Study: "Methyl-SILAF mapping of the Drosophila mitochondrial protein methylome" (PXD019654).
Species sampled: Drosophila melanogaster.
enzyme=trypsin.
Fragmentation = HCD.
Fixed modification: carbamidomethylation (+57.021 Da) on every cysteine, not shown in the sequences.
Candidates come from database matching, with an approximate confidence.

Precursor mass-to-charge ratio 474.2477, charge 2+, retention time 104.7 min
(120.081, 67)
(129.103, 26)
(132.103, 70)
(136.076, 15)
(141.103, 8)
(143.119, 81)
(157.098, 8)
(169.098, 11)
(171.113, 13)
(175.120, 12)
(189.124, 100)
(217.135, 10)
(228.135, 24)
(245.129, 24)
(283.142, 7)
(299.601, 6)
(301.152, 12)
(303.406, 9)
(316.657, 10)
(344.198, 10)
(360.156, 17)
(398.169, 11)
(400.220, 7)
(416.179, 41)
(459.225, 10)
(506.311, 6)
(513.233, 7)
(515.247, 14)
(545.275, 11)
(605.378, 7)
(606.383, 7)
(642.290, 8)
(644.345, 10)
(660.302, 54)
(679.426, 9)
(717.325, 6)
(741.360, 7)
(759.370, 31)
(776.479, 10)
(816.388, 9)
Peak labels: y1 +L = 132.103, y2 +G = 189.124, b3 +DGK = 301.152, b4 +D = 416.179, b5 +P = 513.233, b6 +F = 660.302, b7 +V = 759.370, b8 +G = 816.388, y2-H2O = 171.113, b3-H2O = 283.142, b4-H2O = 398.169, b6-H2O = 642.290, b7-H2O = 741.360, int(VG-CO) = 129.103, int(VG) = 157.098, int(PF-CO) = 217.135, int(PF) = 245.129, int(PFV) = 344.198, int(DPF) = 360.156, int(DPFV) = 459.225, imm F = 120.081
Best match: DGKDPFVGL
Confidence in the match: almost certain, 99%
Next best: n/a
Mass error: +5.1 ppm
Intensity explained: 67%
Cleavages seen: 6 of 8
Species: Drosophila melanogaster
Neutral mass: 946.481 Da
Peptide ends: one end was not made by the enzyme